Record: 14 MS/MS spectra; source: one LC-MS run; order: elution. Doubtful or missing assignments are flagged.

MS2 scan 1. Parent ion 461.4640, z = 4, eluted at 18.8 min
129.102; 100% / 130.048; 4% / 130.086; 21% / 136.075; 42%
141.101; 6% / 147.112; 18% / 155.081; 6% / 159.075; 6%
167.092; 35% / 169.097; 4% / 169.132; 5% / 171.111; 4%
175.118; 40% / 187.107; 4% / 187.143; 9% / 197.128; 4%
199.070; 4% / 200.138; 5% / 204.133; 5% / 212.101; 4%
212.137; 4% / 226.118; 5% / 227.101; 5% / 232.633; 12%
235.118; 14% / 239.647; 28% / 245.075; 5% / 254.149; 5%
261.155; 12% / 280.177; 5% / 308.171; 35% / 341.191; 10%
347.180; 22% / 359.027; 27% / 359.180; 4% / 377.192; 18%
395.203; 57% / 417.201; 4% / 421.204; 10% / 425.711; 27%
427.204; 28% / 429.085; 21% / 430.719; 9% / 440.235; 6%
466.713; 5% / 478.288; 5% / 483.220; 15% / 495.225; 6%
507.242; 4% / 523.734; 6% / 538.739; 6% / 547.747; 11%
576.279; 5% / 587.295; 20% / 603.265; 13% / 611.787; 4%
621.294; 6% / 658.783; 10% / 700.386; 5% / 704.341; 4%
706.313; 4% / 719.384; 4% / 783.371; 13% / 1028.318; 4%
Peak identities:
395.203	b3+
175.118	y1+
167.092	a1+
308.171	b2+
239.647	y3++
425.711	y6++
377.192	b3-H2O+
483.220	y7++
603.265	y9-NH3++
547.747	y8++
538.739	y8-H2O++
621.294	b5+
478.288	y3+
280.177	a2+
417.201	y6-NH3++
704.341	y5-NH3+
Candidates, best first:
  [+57.0215]-HLSPEQEDEQDFRR: 0.50
  H[+57.0215]LSPEQEDEQDFRR: 0.25
The doubt is over which residue is modified.

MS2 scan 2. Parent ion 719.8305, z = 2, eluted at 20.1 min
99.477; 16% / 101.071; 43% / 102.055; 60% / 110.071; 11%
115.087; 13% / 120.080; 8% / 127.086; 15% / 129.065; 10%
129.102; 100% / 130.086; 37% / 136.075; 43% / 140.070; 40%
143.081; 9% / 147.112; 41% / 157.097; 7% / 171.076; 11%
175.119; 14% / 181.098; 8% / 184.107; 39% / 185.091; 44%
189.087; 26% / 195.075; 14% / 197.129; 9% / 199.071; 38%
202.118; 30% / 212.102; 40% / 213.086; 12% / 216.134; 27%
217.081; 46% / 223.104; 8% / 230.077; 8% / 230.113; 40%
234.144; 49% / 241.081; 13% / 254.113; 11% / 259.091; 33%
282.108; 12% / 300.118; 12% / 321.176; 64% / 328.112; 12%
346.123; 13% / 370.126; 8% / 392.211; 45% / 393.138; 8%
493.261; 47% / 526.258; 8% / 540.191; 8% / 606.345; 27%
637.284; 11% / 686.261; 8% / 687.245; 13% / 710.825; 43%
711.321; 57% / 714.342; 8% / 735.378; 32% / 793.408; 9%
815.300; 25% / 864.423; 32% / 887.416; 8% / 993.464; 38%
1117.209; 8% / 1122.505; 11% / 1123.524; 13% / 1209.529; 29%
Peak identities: nothing assigned
Candidates, best first: unknown

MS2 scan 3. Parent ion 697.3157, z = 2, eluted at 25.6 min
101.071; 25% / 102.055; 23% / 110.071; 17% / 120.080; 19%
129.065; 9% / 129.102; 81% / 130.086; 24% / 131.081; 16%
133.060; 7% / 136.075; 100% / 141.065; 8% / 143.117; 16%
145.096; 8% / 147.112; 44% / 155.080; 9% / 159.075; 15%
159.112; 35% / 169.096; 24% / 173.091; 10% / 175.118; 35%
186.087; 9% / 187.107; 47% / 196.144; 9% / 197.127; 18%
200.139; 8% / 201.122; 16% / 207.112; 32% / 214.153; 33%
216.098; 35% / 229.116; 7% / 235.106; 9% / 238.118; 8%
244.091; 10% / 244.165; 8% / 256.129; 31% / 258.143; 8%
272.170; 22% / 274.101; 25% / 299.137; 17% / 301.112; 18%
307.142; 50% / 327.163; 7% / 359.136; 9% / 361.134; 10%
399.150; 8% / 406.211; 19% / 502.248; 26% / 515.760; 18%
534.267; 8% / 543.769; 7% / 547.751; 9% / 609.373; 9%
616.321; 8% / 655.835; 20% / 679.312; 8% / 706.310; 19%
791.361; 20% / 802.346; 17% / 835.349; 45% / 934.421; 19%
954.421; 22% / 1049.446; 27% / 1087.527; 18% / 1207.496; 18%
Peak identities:
129.102	y1-H2O+
307.142	y2+
187.107	b2+
835.349	y6+
147.112	y1+
159.112	a2+
256.129	b3-H2O+
1049.446	y8+
101.071	Imm-Q
274.101	SAD internal
130.086	y1-NH3+
169.096	b2-H2O+
102.055	Imm-E
406.211	y3+
706.310	y5+
934.421	y7+
361.134	SSAD internal
534.267	y4+
327.163	b4-H2O+
Candidates, best first:
  VSSADVED[+57.0215]QVC[+57.0215]K: 0.70

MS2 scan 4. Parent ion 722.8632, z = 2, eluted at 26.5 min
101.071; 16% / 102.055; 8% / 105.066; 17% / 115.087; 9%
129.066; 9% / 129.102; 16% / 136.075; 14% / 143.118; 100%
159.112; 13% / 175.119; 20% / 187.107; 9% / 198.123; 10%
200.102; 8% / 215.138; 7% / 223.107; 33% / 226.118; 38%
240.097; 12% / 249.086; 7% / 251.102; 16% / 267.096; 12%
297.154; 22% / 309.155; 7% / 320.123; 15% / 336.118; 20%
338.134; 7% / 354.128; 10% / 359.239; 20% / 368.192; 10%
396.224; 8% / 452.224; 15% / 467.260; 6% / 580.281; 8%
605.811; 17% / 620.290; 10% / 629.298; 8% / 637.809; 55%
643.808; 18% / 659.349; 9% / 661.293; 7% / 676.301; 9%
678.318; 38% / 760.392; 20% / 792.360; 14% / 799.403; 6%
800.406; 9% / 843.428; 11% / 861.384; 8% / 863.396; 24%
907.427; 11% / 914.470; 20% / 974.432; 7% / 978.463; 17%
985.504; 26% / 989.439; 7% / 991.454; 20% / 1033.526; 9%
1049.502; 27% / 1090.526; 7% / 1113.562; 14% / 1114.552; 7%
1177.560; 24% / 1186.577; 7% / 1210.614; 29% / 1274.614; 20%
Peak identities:
143.118	a1+
637.809	y12++
1210.614	y12-CH4SO+
1049.502	y10+
985.504	y10-CH4SO+
1177.560	y11+
297.154	PQA internal
914.470	y9-CH4SO+
359.239	y3+
175.119	y1+
1274.614	y12+
760.392	y7+
978.463	y9+
605.811	y12-CH4SO++
101.071	Imm-Q
1113.562	y11-CH4SO+
843.428	y8-CH4SO+
907.427	y8+
368.192	PQAA internal
659.349	y6+
580.281	y11-H2O++
629.298	y12-NH3++
396.224	b3+
467.260	b4+
Candidates, best first:
  [+57.0215]-IPQAAM[+15.9949]TNADLAR: 0.85

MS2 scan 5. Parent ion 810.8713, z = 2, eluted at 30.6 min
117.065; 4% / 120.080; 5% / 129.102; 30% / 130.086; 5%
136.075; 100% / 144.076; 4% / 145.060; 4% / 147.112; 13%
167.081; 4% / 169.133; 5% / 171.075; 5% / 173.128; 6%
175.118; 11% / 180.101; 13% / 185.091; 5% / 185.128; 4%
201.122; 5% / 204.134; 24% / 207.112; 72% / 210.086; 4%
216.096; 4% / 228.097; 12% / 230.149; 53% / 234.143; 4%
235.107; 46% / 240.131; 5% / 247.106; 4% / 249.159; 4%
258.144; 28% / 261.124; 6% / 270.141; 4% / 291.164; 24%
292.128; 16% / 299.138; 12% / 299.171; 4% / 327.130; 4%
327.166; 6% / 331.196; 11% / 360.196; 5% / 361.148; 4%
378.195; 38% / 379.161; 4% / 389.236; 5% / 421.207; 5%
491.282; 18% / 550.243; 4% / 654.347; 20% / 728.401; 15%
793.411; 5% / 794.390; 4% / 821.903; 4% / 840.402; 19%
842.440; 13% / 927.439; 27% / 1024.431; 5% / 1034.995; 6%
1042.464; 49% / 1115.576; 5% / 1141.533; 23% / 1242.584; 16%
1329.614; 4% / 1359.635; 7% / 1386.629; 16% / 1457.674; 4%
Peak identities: nothing assigned
Candidates, best first: no peptide assigned

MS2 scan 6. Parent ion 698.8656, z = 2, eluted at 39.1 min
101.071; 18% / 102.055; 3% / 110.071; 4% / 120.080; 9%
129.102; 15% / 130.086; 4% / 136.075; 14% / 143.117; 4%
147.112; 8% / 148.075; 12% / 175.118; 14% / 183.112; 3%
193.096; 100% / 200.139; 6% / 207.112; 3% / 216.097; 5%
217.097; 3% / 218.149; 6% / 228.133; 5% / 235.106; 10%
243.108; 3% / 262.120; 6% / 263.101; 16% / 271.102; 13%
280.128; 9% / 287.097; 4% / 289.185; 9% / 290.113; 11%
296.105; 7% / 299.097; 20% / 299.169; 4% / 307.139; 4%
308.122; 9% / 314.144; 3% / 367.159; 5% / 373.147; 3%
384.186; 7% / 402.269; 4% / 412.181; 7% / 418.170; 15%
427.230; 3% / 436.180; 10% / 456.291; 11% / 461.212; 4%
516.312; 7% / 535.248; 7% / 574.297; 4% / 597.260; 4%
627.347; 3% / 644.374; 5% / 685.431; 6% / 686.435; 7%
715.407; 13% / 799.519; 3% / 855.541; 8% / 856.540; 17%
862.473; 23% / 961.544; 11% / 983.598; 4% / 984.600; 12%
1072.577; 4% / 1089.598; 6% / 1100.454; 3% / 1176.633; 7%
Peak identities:
193.096	a1+
862.473	y8+
101.071	Imm-Q
129.102	y1-H2O+
418.170	b3-H2O+
136.075	Imm-Y
715.407	y7+
961.544	y9+
290.113	b2-H2O+
436.180	b3+
120.080	Imm-F
308.122	b2+
280.128	a2+
289.185	y3+
147.112	y1+
535.248	b4+
516.312	y5+
1176.633	y11+
200.139	y2-H2O+
218.149	y2+
1089.598	y10+
216.097	SQ internal
644.374	y6+
228.133	QV internal
130.086	y1-NH3+
299.169	NIA internal
402.269	y4+
461.212	FAQN internal
1072.577	y10-NH3+
243.108	QN internal
314.144	AQN internal
427.230	AQNI internal
627.347	y6-NH3+
Candidates, best first:
  [+57.0215]-YSQVFAQNIAAK: 0.85

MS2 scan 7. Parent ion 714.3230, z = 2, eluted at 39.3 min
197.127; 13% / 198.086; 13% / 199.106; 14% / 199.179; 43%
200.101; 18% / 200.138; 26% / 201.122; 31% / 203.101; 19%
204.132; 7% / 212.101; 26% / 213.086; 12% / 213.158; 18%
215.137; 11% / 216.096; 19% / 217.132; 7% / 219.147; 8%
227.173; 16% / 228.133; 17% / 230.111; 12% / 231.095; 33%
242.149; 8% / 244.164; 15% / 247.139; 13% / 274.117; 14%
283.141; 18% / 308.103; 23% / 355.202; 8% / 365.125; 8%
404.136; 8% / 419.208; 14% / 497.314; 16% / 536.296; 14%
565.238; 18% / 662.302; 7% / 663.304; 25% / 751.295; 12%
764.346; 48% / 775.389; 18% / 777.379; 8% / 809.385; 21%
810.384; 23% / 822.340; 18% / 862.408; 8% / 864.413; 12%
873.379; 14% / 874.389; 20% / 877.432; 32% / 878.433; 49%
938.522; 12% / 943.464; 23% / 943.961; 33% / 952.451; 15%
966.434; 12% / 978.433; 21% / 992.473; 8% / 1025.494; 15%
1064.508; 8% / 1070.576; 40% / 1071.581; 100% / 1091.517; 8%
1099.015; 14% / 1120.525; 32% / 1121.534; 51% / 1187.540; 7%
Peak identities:
764.346	y6+
877.432	y7+
1120.525	y9+
663.304	y5+
308.103	b2+
365.125	b3+
Candidates, best first:
  FC[+57.0215]GWITSTE[+57.0215]NR: 0.35

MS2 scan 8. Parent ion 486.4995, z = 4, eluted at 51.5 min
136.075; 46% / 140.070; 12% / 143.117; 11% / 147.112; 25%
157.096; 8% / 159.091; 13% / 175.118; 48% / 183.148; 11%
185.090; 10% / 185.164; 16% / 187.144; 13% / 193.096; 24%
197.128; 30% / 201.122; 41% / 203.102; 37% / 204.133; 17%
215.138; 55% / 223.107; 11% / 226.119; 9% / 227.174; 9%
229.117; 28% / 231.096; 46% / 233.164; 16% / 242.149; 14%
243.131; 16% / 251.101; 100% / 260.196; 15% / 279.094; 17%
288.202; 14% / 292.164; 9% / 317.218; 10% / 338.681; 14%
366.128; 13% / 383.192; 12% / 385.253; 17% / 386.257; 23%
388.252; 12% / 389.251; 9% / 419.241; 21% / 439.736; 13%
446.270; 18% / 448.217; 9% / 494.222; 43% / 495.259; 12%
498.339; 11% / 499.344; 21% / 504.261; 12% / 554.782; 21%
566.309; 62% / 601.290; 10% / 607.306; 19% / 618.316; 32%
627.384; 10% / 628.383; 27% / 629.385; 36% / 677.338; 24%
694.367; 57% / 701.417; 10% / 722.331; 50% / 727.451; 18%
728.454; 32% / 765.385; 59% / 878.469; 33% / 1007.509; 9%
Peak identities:
765.385	y6+
722.331	b6+
136.075	Imm-Y
494.222	b4+
878.469	y7+
618.316	y5+
147.112	y1+
554.782	y9++
607.306	b5+
446.270	y4+
366.128	SYD internal
439.736	y7++
383.192	y6++
504.261	y8++
601.290	y5-NH3+
1007.509	y8+
389.251	y3+
Candidates, best first:
  KSYDLDITEIFD[+57.0215]GNKK: 0.90

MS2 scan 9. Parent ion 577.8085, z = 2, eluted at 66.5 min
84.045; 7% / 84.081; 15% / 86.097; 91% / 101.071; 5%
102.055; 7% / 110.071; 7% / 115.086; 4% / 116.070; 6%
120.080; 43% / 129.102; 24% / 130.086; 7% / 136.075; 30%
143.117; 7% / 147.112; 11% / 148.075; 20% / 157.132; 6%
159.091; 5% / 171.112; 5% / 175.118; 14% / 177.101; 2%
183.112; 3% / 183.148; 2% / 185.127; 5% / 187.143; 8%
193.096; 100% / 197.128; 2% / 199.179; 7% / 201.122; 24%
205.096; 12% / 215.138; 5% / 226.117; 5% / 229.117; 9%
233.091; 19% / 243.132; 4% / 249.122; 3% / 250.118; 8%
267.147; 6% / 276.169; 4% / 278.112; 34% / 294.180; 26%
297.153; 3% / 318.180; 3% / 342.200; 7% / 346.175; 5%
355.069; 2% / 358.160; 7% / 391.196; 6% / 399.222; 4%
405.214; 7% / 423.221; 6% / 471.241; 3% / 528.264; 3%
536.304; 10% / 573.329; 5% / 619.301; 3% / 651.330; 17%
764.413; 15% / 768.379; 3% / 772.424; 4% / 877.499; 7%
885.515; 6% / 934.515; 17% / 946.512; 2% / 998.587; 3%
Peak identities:
193.096	a1+
86.097	Imm-L/I
120.080	Imm-F
278.112	b2+
136.075	Imm-Y
294.180	y2+
201.122	ID-CO internal
129.102	y1-H2O+
651.330	y5+
934.515	y8+
764.413	y6+
84.081	Imm-K-NH3
147.112	y1+
536.304	y4+
229.117	ID internal
250.118	a2+
358.160	DLE internal
405.214	y3-H2O+
877.499	y7+
84.045	Imm-E-H2O
130.086	y1-NH3+
143.117	GL-CO internal
102.055	Imm-E
342.200	LID internal
391.196	b3+
423.221	y3+
215.138	LE-CO internal
171.112	GL internal
243.132	LE internal
399.222	GLID internal
276.169	y2-H2O+
471.241	IDLE internal
619.301	b5+
Candidates, best first:
  [+57.0215]-YGLIDLEFK: 0.85

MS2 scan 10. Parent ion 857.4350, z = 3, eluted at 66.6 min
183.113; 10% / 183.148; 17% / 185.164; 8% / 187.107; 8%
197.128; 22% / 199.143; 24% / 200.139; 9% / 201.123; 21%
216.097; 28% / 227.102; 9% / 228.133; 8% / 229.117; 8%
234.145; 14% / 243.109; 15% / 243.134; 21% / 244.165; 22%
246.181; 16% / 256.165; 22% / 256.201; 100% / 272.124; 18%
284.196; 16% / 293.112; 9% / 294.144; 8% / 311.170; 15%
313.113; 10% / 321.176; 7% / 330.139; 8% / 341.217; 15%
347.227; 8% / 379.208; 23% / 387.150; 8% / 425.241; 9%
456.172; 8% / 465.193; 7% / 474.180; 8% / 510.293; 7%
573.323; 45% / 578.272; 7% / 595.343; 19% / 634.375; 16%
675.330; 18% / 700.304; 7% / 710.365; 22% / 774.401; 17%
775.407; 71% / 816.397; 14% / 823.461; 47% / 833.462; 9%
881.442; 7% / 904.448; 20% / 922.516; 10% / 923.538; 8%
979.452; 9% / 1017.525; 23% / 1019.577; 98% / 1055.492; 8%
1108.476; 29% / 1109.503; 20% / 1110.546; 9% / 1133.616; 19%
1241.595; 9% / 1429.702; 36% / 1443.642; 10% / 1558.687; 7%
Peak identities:
1019.577	y9+
823.461	y7+
1108.476	b10+
199.143	b2+
256.165	b3+
710.365	y6+
595.343	y5+
1133.616	y10+
675.330	PVLDSY internal
246.181	y2+
311.170	NPV internal
816.397	b8+
922.516	y8+
425.241	PVLD internal
979.452	b9+
330.139	SQN internal
228.133	GLG internal
465.193	DSYV internal
510.293	y9++
Candidates, best first:
  VVGLGM[+15.9949]NEYELSQNPVLDSYVVK picked at isotope +1: 0.99

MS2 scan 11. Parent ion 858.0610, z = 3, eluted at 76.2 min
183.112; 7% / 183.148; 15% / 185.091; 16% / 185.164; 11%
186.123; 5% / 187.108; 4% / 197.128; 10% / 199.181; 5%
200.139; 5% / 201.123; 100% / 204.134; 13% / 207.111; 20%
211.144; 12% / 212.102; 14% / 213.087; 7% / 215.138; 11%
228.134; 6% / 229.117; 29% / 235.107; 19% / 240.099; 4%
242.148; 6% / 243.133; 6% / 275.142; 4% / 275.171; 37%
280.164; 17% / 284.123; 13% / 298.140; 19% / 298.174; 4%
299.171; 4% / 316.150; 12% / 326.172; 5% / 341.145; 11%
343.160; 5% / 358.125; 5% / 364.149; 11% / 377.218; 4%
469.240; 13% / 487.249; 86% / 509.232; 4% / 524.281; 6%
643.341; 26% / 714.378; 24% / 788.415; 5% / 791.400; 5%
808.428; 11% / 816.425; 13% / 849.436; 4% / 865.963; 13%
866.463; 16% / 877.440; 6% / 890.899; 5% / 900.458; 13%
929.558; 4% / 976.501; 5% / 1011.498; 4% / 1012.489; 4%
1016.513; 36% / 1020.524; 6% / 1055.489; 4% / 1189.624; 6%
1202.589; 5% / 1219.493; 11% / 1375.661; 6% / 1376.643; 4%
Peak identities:
201.123	a2+
487.249	y5+
275.171	y3+
229.117	b2+
643.341	y7+
714.378	y8+
207.111	SF-CO internal
298.140	b3-H2O+
235.107	SF internal
185.091	PD-CO internal
212.102	NP internal
284.123	PDA internal
204.134	y2+
469.240	y5-H2O+
900.458	y9+
316.150	b3+
341.145	PDAG internal
364.149	SFE internal
197.128	PV internal
213.087	PD internal
228.134	AGV internal
1375.661	y13+
890.899	y17++
186.123	y2-H2O+
187.108	y2-NH3+
1011.498	y10-NH3+
1055.489	y20++
Candidates, best first:
  DISFESLSGM[+15.9949]NPVEQWAGVPDAGK + a sodium ion in place of a proton (+21.982 Da) (site open): 0.40

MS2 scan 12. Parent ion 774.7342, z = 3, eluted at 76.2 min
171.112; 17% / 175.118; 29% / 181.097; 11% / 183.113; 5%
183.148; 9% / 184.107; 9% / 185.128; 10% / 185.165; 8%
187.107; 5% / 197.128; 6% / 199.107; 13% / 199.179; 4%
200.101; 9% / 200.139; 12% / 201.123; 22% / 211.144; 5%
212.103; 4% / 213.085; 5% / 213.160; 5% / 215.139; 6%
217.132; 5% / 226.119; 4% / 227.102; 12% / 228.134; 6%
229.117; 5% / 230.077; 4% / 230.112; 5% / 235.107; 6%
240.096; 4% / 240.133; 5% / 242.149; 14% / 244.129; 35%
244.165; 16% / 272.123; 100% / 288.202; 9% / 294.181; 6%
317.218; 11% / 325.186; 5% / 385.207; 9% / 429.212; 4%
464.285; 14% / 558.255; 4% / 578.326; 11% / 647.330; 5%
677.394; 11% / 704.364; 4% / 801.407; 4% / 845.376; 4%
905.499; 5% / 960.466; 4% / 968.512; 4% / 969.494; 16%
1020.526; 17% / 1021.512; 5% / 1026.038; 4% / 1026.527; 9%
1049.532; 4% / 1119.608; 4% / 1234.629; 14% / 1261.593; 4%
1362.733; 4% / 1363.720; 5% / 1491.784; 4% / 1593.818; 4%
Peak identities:
272.123	b2+
244.129	a2+
201.123	DL-CO internal
1020.526	y9+
171.112	GI internal
969.494	y17++
1234.629	y11+
464.285	y4+
199.107	PT internal
677.394	y6+
181.097	PT-H2O internal
578.326	y5+
317.218	y3+
183.148	LP-CO internal
385.207	b3+
185.165	IV-CO internal
229.117	DL internal
211.144	LP internal
905.499	y8+
213.160	IV internal
1119.608	y10+
704.364	PTFTEK internal
1362.733	y12+
960.466	b8+
1026.038	y18++
Candidates, best first:
  [+57.0215]-VDLPTFTEKDVDDIVNFGIK: 0.55
  VD[+57.0215]LPTFTEKDVDDIVNFGIK: 0.15
The doubt is over which residue is modified.

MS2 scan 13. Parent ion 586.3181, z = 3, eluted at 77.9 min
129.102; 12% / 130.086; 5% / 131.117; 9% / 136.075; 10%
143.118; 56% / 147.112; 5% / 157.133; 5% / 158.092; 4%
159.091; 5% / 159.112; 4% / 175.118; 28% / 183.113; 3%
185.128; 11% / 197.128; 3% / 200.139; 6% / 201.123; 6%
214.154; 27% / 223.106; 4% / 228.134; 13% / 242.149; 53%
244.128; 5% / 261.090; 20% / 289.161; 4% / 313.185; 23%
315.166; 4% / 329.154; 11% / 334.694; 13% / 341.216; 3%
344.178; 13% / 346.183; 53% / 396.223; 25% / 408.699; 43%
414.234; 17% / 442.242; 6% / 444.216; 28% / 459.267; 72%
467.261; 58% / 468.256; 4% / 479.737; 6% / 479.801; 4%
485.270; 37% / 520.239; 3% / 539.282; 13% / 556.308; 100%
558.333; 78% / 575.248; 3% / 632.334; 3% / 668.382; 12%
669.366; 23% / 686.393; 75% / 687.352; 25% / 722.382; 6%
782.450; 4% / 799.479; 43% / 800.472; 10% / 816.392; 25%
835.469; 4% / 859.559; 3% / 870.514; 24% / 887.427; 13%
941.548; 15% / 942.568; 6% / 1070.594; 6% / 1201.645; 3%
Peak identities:
556.308	b6+
558.333	y5+
686.393	y6+
459.267	y4+
467.261	b5-H2O+
143.118	a1+
242.149	b2+
346.183	y3+
799.479	y7+
485.270	b5+
175.118	y1+
214.154	a2+
816.392	b8+
396.223	b4-H2O+
687.352	b7+
870.514	y8+
669.366	y6-NH3+
313.185	b3+
261.090	ME internal
414.234	b4+
941.548	y9+
228.134	QV internal
887.427	b9+
329.154	y3-NH3+
185.128	AL internal
200.139	QV-CO internal
1070.594	y10+
442.242	y4-NH3+
157.133	AL-CO internal
244.128	AAT internal
158.092	y1-NH3+
782.450	y7-NH3+
289.161	y2+
315.166	AATA internal
341.216	LQV internal
Candidates, best first:
  [+57.0215]-IAATAAMEAALQVIGNR: 0.70

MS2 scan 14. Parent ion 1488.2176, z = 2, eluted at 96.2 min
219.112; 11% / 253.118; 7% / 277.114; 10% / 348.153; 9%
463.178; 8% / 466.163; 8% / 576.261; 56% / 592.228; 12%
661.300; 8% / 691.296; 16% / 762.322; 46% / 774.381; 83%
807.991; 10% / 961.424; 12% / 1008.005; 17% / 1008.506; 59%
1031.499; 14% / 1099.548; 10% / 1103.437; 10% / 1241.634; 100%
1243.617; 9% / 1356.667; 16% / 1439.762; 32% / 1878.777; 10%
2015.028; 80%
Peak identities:
1241.634	y12+
2015.028	y19+
576.261	y5+
762.322	b7+
1008.005	y19++
691.296	y6+
1356.667	y13+
1031.499	y10+
961.424	b9+
592.228	b5+
219.112	b2+
348.153	b3+
463.178	b4+
Candidates, best first:
  AFEDELGAQPPLGFFDPLGLVADGDQEK: 0.90

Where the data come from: Organism: Phaeodactylum tricornutum. Sample details: material: cells. The digestion used trypsin. Data acquired on Q Exactive Plus.